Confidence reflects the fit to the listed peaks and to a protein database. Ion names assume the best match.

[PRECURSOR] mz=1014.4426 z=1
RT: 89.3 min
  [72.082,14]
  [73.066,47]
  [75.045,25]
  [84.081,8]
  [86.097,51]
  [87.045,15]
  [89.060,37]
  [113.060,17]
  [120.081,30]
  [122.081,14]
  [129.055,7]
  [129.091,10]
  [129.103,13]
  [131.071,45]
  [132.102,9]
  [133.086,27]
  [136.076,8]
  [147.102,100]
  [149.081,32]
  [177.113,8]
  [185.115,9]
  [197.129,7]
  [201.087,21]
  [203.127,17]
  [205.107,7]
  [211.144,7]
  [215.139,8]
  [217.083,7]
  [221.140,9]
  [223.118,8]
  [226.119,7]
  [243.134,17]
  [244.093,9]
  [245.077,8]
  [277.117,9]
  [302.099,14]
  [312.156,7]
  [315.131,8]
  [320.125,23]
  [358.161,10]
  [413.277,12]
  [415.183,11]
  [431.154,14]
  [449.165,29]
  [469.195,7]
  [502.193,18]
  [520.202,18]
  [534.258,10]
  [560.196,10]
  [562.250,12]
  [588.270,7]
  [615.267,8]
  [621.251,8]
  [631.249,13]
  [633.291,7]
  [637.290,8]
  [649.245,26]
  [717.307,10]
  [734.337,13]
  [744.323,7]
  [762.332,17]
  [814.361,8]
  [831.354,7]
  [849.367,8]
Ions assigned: 814.361 y7 | 201.087 b2 +AE | 520.202 b5 +FGD | 649.245 b6 +E | 762.332 b7 +L | 849.367 b8 +S | 502.193 b5-18 | 744.323 b7-18 | 831.354 b8-18 | 621.251 a6 | 734.337 a7 | 302.099 int(GDE) | 320.125 int(FGD) | 358.161 int(DEL) | 415.183 int(GDEL) | 449.165 int(EFGD) | 86.097 imm(L/I) | 120.081 imm(F)
Top candidate: AEFGDELSF
Posterior probability: 99%
Error: +1.1 ppm; Order not fixed by the main ion series: A1-E2, F3-D5

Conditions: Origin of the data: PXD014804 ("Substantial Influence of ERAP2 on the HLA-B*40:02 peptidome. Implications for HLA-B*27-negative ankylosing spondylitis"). The sample was prepared from Homo sapiens. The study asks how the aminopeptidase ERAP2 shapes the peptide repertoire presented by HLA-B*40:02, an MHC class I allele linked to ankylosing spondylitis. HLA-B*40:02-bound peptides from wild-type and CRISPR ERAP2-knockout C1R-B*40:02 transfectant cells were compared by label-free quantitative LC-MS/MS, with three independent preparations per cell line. The analysis was done without digesting the sample with a protease. The instrument was Q Exactive, and the fragmentation method was HCD.